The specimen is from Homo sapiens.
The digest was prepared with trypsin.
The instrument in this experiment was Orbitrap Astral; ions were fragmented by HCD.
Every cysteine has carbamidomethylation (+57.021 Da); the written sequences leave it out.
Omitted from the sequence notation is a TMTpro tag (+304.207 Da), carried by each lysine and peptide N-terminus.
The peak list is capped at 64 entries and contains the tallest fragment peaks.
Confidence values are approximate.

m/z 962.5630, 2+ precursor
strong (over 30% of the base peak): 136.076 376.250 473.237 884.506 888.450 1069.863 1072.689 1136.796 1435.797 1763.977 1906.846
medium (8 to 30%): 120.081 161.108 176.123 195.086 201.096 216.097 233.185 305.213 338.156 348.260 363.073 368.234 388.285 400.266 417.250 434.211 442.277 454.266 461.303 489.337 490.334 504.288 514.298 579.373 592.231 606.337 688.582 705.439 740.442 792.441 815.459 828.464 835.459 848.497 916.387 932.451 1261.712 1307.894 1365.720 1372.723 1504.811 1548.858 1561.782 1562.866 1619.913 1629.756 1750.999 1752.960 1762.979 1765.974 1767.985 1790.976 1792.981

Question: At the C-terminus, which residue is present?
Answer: R, arginine.

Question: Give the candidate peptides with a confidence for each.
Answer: ALSSEWKPEIR - 99%

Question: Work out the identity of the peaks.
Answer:
376.250,b1
1435.797,y9
489.337,b2
305.213,whole tag
1548.858,y10
348.260,a1
514.298,y4
792.441,b5
417.250,y3
1261.712,y7
1619.913,b9-NH3

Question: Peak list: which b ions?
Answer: b1, b2 and b5.

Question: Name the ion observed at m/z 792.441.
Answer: m/z 792.441 corresponds to b5, i.e. the first 5 residues (ALSSE), charge 1+.

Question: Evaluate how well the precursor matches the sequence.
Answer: Calculation gives m/z 962.5610, hence an error of +2.1 ppm.